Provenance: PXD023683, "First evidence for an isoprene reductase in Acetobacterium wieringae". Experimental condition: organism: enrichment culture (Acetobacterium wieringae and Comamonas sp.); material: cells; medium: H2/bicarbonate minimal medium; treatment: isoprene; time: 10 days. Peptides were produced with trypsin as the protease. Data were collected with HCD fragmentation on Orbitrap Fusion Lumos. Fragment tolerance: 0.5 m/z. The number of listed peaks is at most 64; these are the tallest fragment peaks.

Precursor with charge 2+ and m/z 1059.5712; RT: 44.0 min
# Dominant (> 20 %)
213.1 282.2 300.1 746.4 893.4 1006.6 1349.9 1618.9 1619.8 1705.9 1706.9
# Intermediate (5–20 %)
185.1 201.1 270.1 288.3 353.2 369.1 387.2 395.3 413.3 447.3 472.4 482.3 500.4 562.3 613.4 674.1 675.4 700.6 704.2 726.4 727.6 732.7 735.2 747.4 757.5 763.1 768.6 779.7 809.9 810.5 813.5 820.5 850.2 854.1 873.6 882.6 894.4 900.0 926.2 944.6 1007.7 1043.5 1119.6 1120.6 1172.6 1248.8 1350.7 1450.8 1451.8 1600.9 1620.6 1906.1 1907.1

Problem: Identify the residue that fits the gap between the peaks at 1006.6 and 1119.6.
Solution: Here the gap is 113.0, a match for leucine or isoleucine (L/I) with its residue mass of 113.1.

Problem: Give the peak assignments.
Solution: y4 = 447.3, y5 = 562.3, y6 = 675.4, y7 = 746.4, y8 = 893.4, y9 = 1006.6, y10 = 1119.6, y11 = 1248.8, y12 = 1349.9, y13 = 1450.8, y15 = 1618.9, y15 2+ = 809.9, y16 = 1705.9, y18 = 1906.1, b2 = 213.1, b3 = 300.1, b4 = 413.3, b5 = 500.4, y15-H2O = 1600.9, y18-H2O 2+ = 944.6, b3-H2O = 282.2, b4-H2O = 395.3, b5-H2O = 482.3, a2 = 185.1, a5 = 472.4, y7 isotope = 747.4, y8 isotope = 894.4, y9 isotope = 1007.7, y10 isotope = 1120.6, y12 isotope = 1350.7, y13 isotope = 1451.8, y15 isotope = 1619.8, y16 isotope = 1706.9, y18 isotope = 1907.1

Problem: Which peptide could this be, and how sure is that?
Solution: IVSLSPATTEILFALDQGDK
Reliability: 99%